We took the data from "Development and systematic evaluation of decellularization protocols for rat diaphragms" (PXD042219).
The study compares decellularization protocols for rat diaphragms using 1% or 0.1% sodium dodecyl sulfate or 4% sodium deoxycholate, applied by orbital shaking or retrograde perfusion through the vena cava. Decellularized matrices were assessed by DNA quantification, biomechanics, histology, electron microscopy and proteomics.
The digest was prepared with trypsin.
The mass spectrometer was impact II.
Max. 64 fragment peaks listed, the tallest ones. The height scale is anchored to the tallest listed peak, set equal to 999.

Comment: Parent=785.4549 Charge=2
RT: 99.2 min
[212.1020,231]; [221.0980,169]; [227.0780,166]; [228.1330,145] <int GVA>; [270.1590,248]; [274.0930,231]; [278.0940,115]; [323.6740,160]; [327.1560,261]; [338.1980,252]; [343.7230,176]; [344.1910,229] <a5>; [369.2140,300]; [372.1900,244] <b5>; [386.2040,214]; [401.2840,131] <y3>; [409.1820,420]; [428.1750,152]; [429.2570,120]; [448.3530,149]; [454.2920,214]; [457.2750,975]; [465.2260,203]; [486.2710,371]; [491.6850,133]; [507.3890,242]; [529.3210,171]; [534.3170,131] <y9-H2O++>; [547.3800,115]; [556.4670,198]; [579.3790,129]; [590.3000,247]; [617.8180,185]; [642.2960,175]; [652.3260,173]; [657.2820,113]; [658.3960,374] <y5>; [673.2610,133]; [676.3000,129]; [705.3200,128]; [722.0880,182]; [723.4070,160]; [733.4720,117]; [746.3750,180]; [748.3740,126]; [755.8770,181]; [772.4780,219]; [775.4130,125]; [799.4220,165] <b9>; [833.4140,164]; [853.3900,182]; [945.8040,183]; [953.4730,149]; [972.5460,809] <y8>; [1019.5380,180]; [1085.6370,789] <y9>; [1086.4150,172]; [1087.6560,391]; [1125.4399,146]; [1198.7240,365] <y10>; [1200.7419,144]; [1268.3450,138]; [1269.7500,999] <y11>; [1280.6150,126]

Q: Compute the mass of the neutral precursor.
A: From (m/z − 1.00728) × 2 we get 1568.895 Da.

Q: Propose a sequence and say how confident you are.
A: GSGVALLSNLEQLLR
Chance of being right: 99%

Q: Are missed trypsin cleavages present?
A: No.

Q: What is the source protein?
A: Trimeric intracellular cation channel type A (Tmem38a, A6ZIQ8), residues 155 to 169.

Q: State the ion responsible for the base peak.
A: The annotation at m/z 1269.7500 is y11, which stands for the last 11 residues (ALLSNLEQLLR), charge 1+.

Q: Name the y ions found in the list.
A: y3, y5, y8, y9, y10 and y11.